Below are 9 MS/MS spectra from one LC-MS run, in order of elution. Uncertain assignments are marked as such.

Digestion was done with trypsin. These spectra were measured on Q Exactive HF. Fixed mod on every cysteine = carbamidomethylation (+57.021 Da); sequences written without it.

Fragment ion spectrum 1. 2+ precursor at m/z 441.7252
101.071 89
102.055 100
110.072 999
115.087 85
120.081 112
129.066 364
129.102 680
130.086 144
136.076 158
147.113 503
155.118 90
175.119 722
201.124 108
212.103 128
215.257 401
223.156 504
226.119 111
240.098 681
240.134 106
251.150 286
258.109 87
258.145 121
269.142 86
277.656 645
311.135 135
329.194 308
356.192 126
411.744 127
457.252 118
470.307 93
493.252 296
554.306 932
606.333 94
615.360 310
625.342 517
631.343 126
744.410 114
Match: EQAPQGPR
Confidence: 90%
Runners-up: none
Monoisotopic mass: 881.4355 Da; Neutral mass: 881.436 Da
What each peak is:
m/z 554.306: y5
m/z 175.119: y1
m/z 240.098: b2-H2O
m/z 277.656: y5++
m/z 625.342: y6
m/z 329.194: y3
m/z 311.135: b3-H2O
m/z 457.252: y4
m/z 226.119: PQ internal
m/z 102.055: a1
m/z 101.071: Q immonium
m/z 258.109: b2
m/z 269.142: y5-NH3++

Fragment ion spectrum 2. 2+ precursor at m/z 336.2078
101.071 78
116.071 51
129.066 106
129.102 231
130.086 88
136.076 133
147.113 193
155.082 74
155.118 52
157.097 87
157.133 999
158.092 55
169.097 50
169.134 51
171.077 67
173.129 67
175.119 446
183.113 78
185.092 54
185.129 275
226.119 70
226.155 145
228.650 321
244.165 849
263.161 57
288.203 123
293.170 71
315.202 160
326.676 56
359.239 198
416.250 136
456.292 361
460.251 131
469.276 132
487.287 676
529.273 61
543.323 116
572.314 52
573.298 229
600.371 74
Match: ALATAPK
Confidence: 98%
Runners-up: none
Monoisotopic mass: 670.4014 Da; Neutral mass: 670.401 Da
What each peak is:
m/z 157.133: a2
m/z 244.165: y2
m/z 487.287: y5
m/z 185.129: b2
m/z 129.102: y1-H2O
m/z 147.113: y1
m/z 315.202: y3
m/z 226.155: y2-H2O
m/z 416.250: y4
m/z 469.276: y5-H2O
m/z 130.086: y1-NH3
m/z 600.371: y6
m/z 169.097: AP internal

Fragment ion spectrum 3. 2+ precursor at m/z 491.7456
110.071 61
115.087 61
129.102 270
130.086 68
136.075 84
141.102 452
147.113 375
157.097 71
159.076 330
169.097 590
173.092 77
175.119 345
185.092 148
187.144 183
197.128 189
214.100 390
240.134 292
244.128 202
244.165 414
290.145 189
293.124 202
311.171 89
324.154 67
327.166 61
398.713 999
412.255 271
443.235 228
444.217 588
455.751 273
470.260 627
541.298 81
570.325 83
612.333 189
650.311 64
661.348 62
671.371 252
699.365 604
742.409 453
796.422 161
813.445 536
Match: none found
Neutral mass: 981.477 Da

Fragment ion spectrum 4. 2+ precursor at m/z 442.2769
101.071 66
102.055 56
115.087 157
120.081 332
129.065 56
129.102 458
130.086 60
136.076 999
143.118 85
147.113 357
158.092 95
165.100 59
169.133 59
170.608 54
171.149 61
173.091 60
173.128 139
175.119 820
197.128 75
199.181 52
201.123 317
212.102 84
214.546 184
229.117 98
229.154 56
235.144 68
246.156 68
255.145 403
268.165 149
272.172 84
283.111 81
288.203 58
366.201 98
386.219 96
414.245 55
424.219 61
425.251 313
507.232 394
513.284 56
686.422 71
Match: none found
Neutral mass: 882.539 Da

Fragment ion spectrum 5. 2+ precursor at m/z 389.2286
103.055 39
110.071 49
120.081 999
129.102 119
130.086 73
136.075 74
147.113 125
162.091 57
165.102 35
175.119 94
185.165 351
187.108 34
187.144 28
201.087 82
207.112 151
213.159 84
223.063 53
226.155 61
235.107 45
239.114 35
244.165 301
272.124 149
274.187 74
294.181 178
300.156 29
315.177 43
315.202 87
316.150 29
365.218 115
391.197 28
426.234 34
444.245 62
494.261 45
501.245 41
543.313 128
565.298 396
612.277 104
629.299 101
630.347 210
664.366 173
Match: IVAEAFK
Confidence: 95%
Runners-up: none
Monoisotopic mass: 776.4432 Da; Neutral mass: 776.443 Da
What each peak is:
m/z 120.081: F immonium
m/z 565.298: y5
m/z 185.165: a2
m/z 294.181: y2
m/z 664.366: y6
m/z 272.124: AEA internal
m/z 147.113: y1
m/z 129.102: y1-H2O
m/z 365.218: y3
m/z 213.159: b2
m/z 201.087: AE internal
m/z 130.086: y1-NH3
m/z 494.261: y4
m/z 300.156: VAE internal
Likely also present: FSVEAPK, charge 2, m/z 389.21; its peaks: b2 235.107, y2 244.165, y3 315.202, y4 444.245, y5 543.313, y6 630.347

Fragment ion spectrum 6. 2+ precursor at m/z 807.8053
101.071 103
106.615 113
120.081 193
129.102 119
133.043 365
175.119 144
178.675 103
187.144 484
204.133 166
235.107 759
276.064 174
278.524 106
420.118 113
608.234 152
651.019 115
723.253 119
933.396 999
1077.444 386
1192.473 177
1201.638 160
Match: not identified
Neutral mass: 1613.596 Da

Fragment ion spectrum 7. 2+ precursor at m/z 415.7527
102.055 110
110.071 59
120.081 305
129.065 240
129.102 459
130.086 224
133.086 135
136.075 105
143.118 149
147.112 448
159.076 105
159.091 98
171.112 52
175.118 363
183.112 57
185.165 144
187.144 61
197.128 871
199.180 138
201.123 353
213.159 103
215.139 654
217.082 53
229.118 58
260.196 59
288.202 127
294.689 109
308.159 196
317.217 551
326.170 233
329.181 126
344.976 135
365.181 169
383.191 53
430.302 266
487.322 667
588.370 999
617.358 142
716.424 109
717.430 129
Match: ELTGLGLK
Confidence: 65%
Runners-up: EITGLGLK (prob. 30%)
Leucine and isoleucine cannot be told apart here.
Neutral mass: 829.491 Da
What each peak is, taking the likeliest candidate:
m/z 588.370: y6
m/z 487.322: y5
m/z 215.139: a2
m/z 317.217: y3
m/z 129.102: y1-H2O
m/z 147.112: y1
m/z 430.302: y4
m/z 326.170: b3-H2O
m/z 130.086: y1-NH3
m/z 143.118: GL-CO internal
m/z 329.181: TGLG internal
m/z 102.055: a1
m/z 294.689: y6++
m/z 159.076: TG internal
m/z 260.196: y2
m/z 383.191: b4-H2O
m/z 171.112: GL internal

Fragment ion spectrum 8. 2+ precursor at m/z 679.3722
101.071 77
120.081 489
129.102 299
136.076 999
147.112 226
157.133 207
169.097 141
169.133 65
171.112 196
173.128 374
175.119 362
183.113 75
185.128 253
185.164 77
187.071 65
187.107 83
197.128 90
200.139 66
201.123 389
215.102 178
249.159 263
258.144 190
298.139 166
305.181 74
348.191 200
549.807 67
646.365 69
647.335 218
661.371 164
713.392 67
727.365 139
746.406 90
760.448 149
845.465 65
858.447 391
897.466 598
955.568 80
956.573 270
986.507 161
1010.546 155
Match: ALYIGISSYSGVK
Confidence: 85%
Runners-up: none
Monoisotopic mass: 1356.7289 Da; Neutral mass: 1356.730 Da
What each peak is:
m/z 136.076: Y immonium
m/z 897.466: y9
m/z 129.102: y1-H2O
m/z 185.128: b2
m/z 147.112: y1
m/z 157.133: a2
m/z 348.191: b3
m/z 258.144: GIS internal
m/z 1010.546: y10
m/z 727.365: y7

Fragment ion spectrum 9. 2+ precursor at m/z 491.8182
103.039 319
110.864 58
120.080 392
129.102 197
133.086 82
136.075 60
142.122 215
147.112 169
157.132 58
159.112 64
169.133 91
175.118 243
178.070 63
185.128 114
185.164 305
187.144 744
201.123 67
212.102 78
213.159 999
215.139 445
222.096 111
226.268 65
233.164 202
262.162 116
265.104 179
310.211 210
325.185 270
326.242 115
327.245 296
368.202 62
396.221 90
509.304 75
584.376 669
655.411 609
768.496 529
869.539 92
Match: LTIAPNLLK
Confidence: 95%
Runners-up: none
Monoisotopic mass: 981.6223 Da; Neutral mass: 981.622 Da
What each peak is:
m/z 187.144: a2
m/z 584.376: y5
m/z 655.411: y6
m/z 768.496: y7
m/z 215.139: b2
m/z 325.185: PNL internal
m/z 310.211: b3-H2O
m/z 129.102: y1-H2O
m/z 147.112: y1
m/z 185.128: IA internal
m/z 869.539: y8
m/z 396.221: IAPN internal
m/z 212.102: PN internal
m/z 157.132: IA-CO internal